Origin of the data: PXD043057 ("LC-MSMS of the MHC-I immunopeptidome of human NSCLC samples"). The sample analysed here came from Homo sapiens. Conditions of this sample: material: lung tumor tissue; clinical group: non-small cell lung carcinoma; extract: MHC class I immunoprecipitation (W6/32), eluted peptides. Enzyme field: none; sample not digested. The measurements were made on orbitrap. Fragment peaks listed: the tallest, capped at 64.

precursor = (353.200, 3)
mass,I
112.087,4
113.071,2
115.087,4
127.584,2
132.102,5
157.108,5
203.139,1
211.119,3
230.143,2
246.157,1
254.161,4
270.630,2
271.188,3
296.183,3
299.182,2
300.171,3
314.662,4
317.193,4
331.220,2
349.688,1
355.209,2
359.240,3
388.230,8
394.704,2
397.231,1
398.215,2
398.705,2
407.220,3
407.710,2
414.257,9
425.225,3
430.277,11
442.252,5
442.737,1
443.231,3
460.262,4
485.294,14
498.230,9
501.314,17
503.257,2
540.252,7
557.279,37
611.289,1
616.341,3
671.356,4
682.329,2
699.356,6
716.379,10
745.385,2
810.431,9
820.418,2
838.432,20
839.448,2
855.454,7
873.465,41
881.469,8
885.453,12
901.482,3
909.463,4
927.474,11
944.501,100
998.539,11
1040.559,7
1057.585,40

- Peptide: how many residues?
  The peptide has 9 residues.

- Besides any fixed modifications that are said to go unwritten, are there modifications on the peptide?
  No modifications to list.

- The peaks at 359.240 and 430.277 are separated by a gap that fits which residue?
  The step is 71.037; alanine (A) has residue mass 71.037 and matches it.

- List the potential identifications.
  RREDAARAI (prob. 0.99)

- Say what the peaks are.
  R-NH3 immonium at 112.087, y1 at 132.102, b2^2+ at 157.108, y2 at 203.139, b4-NH3^2+ at 270.630, b2-NH3 at 296.183, int(AAR) at 299.182, b5^2+ at 314.662, y3 at 359.240, a3 at 414.257, b3-NH3 at 425.225, y4 at 430.277, b3 at 442.252, y8-NH3^2+ at 442.737, y5 at 501.314, b4-NH3 at 540.252, b4 at 557.279, b5-NH3 at 611.289, y6 at 616.341, a6 at 671.356, b6-NH3 at 682.329, b6 at 699.356, y7 at 745.385, b7-NH3 at 838.432, b7 at 855.454, y8 at 901.482, b8-NH3 at 909.463, prec at 1057.585

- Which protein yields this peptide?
  Eukaryotic translation initiation factor 3 subunit G (EIF3G, O75821), residues 289 to 297.

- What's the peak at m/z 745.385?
  m/z 745.385 is identified as y7, representing the last 7 residues (EDAARAI), charge 1+.

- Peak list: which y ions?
  y1, y2, y3, y4, y5, y6, y7 and y8.